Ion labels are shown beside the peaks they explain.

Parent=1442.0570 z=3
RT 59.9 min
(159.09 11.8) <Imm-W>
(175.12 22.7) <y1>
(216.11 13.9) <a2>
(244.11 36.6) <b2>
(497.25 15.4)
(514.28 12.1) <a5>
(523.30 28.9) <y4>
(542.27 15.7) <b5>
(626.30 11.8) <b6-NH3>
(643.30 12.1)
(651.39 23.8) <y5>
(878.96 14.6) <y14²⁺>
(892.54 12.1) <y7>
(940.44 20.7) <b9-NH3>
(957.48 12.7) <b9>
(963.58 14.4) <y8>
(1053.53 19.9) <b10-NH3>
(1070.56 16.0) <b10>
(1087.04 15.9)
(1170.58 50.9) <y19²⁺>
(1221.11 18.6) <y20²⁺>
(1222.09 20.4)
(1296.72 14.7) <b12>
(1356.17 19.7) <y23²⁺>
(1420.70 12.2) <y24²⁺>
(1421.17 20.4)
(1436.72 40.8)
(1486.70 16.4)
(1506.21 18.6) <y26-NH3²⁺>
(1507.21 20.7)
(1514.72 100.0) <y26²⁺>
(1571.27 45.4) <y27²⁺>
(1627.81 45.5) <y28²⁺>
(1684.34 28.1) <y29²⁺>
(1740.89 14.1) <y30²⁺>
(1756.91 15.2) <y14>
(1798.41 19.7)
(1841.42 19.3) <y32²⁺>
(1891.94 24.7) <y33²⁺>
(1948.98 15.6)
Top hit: GWGQLTSNLLLIGMEGNVTPAHYDEQQNFFAQIKGYKR
Est. probability: 90%
Other contenders: none found
PTMs: none | Molecular formula: C195H295N53O57S | Calculated mass: 4323.1535 Da | Precursor mass error: -1.0 ppm | Intensity explained: 78% | Bonds covered: 18 of 37 | Source protein: Hypoxia-inducible factor 1-alpha inhibitor (HIF1AN, Q9NWT6) | Organism: Homo sapiens | Measured neutral mass: 4323.149 Da | Residues whose order the peaks leave open: G1-W2, G3-L5, S7-N8, G13-M14, G16-V18, P20-D24, E25-F30, Q32-I33, G35-K37

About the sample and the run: The origin of the sample is Homo sapiens. The enzyme used for digestion was trypsin. Fragmentation = HCD.